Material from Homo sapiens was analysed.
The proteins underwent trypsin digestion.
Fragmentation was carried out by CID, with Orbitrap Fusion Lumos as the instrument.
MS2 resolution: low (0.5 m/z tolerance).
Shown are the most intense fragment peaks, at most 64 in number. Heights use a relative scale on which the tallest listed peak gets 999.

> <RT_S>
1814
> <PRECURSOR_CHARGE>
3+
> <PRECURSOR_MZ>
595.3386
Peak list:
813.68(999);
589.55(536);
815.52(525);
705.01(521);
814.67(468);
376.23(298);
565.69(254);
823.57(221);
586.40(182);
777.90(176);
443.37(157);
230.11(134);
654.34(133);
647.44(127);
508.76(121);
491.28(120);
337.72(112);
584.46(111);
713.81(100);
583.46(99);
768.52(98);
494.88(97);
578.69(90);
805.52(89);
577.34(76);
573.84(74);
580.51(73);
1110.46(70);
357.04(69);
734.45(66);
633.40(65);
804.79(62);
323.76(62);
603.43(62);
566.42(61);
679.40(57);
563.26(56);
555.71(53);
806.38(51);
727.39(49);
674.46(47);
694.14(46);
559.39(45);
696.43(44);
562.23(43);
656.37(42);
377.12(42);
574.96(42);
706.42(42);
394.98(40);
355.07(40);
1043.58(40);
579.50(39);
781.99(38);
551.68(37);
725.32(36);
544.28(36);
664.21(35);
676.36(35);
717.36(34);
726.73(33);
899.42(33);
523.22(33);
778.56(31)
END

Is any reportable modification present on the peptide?
Yes; a TMT 6/10/11-plex tag on the N-terminus, a TMT 6/10/11-plex tag on K2 and a TMT 6/10/11-plex tag on K9.

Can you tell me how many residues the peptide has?
9 residues.

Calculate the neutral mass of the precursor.
The m/z less the proton mass (1.00728), all multiplied by 3, is 1782.994 Da.

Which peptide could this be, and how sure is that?
(tmt)-SK(tmt)PNMNYDK(tmt)
How sure: secure, 99%

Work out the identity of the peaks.
337.72 b2++ | 376.23 y1 | 377.12 y1 isotope | 443.37 b4++ | 491.28 y2 | 508.76 b5++ | 555.71 y7++ | 565.69 b6++ | 589.55 parent-H2O+++ | 647.44 b7++ | 654.34 y3 | 656.37 b2-H2O | 674.46 b2 | 705.01 b8++ | 734.45 y8++ | 768.52 y4 | 899.42 y5 | 1110.46 y7

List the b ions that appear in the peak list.
b2, b4, b5, b6, b7 and b8.

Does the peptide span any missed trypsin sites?
No.

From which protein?
Friend leukemia integration 1 transcription factor (FLI1, Q01543), residues 326 to 334; the same sequence is also encoded elsewhere (other genes: 2).